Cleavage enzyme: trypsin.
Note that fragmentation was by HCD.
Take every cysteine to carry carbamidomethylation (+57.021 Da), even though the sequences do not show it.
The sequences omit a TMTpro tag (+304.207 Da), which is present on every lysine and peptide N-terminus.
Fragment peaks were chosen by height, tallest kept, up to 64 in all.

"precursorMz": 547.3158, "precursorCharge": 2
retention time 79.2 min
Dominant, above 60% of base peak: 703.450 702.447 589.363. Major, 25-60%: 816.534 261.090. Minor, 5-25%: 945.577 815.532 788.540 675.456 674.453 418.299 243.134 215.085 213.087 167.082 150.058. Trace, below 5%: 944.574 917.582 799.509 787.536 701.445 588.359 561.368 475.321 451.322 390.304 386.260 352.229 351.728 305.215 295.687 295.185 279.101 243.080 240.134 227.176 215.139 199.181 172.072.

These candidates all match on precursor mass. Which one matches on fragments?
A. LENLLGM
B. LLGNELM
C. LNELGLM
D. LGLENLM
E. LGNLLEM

Option E. Per candidate, the matched b and y ions number 3 for A, 4 for B, 3 for C, 4 for D and 8 for E.

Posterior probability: 99%
Fragment matches:
150.058 y1
172.072 GN internal
199.181 LL-CO internal
215.139 LE-CO internal
227.176 LL internal
243.134 LE internal
261.090 y2-H2O
279.101 y2
305.215 intact tag
390.304 a1
418.299 b1
475.321 b2
561.368 a3
589.363 b3
674.453 a4
702.447 b4
787.536 a5
815.532 b5
944.574 b6